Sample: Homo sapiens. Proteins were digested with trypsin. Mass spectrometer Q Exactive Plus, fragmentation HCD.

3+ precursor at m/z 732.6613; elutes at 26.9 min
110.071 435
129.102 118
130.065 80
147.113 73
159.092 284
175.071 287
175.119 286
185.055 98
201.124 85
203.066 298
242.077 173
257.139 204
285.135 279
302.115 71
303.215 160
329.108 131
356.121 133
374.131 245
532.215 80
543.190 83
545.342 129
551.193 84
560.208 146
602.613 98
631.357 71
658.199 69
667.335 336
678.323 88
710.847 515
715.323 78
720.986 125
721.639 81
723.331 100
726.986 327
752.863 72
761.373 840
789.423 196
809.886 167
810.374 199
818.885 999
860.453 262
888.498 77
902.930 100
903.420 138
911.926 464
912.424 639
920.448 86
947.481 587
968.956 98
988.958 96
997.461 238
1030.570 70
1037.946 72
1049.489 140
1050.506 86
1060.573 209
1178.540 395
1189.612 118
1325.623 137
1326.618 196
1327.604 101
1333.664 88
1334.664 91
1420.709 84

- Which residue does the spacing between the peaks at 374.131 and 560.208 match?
  A residue mass of 186.079, that of tryptophan (W), matches the observed gap of 186.077.

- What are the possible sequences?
  * DSGNWDTSGSELSEGELEKR [very high, 99%]

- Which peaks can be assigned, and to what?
  imm. W = 159.092 | a2 = 175.071 | y1 = 175.119 | b2-H2O = 185.055 | internal-LS = 201.124 | b2 = 203.066 | b3-H2O = 242.077 | internal-WD = 302.115 | y2 = 303.215 | b4-H2O = 356.121 | b4 = 374.131 | a5 = 532.215 | b5-NH3 = 543.190 | y4 = 545.342 | b5 = 560.208 | y12++ = 667.335 | y13++ = 710.847 | precursor-NH3+++ = 726.986 | y14-NH3++ = 752.863 | y14++ = 761.373 | y15-H2O++ = 809.886 | y15-NH3++ = 810.374 | y15++ = 818.885 | y7 = 860.453 | y16-H2O++ = 902.930 | y16-NH3++ = 903.420 | y16++ = 911.926 | y16++ iso1 = 912.424 | y8 = 947.481 | y17++ = 968.956 | y18-NH3++ = 988.958 | y18++ = 997.461 | y9 = 1060.573 | y10 = 1189.612 | y12 = 1333.664 | y12 iso1 = 1334.664 | y13 = 1420.709

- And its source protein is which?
  Pre-mRNA-processing factor 40 homolog A (PRPF40A, O75400), residues 926 to 945.

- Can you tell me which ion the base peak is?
  The peak at m/z 818.885 comes from y15++, that is, the last 15 residues (DTSGSELSEGELEKR), charge 2+.

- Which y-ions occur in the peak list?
  y1, y2, y4, y7, y8, y9, y10, y12, y13, y14, y15, y16, y17 and y18.